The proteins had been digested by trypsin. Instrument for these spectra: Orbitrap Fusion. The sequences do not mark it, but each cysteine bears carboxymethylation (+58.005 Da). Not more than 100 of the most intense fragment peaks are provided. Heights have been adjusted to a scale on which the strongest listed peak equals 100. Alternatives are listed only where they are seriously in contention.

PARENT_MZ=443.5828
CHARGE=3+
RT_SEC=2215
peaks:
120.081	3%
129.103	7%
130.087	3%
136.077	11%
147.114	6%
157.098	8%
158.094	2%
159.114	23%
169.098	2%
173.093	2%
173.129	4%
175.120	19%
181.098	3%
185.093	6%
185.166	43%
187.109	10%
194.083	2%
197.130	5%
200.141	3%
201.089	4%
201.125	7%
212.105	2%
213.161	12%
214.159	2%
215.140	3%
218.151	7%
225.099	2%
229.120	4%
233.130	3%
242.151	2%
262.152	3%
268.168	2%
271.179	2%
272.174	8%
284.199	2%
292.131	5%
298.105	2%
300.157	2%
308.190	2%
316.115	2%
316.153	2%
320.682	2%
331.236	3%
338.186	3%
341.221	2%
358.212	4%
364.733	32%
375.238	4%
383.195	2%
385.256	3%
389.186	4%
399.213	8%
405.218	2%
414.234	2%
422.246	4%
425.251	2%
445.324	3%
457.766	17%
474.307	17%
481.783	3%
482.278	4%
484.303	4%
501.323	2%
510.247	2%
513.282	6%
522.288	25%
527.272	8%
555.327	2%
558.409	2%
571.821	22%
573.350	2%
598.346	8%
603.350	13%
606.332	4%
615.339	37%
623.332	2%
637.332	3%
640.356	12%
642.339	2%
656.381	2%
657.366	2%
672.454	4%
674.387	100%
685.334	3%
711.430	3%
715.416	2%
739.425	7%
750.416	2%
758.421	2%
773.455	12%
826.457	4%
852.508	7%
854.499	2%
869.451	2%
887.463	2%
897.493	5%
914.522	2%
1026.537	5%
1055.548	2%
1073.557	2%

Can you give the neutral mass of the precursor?
First m/z − 1.00728, then × 3: 1327.727 Da.

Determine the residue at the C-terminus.
Residue: arginine (R).

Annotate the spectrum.
y_1-NH3 at 158.094, a_2 at 159.114, b_2-H2O at 169.098, y_1 at 175.120, b_2 at 187.109, b_3-H2O at 268.168, internal EAD-H2O at 298.105, internal VEA at 300.157, y_5²⁺ at 308.190, internal EAD at 316.115, internal SVE at 316.153, y_6²⁺ at 364.733, y_7²⁺ at 422.246, y_8²⁺ at 457.766, y_4-NH3 at 484.303, y_9-H2O²⁺ at 513.282, y_9²⁺ at 522.288, y_10²⁺ at 571.821, y_5-NH3 at 598.346, y_11-H2O²⁺ at 606.332, y_11²⁺ at 615.339, y_6-NH3 at 711.430, y_7-NH3 at 826.457, y_8-NH3 at 897.493, y_8 at 914.522, y_9-NH3 at 1026.537

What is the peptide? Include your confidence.
#1 VSVEADINGLRR (confident)
Probably co-isolated: LVAEVSLR, charge 2, m/z 443.77; its peaks: b_2 at 213.161, b_3 at 284.199, y_3 at 375.238, y_4 at 474.307, y_5 at 603.350, y_6 at 674.387, y_7 at 773.455